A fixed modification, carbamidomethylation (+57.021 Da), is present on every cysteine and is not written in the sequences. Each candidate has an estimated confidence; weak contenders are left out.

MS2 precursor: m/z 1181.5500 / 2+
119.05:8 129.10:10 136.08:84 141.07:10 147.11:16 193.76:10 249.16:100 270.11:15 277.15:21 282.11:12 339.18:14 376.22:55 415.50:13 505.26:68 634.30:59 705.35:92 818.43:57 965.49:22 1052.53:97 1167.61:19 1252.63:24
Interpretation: YIGTEGGGMDQSISFLAEEGTAK isolated at M+1
Conf.: fairly confident
Chemical formula: C101H157N25O38S; Matched intensity: 87%; Protein: N-acetylgalactosamine kinase (GALK2, Q01415); Protein positions: 181-203; Precursor neutral mass: 2361.085 Da (M+1 peak)
Fragment annotation: 129.10 -> y1-18; 136.08 -> immonium Y; 147.11 -> y1; 249.16 -> a2; 277.15 -> b2; 376.22 -> y4; 505.26 -> y5; 634.30 -> y6; 705.35 -> y7; 818.43 -> y8; 965.49 -> y9; 1052.53 -> y10; 1252.63 -> y12

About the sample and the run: Species: Homo sapiens. Enzymatic digestion was performed using trypsin. Ion dissociation was performed by HCD.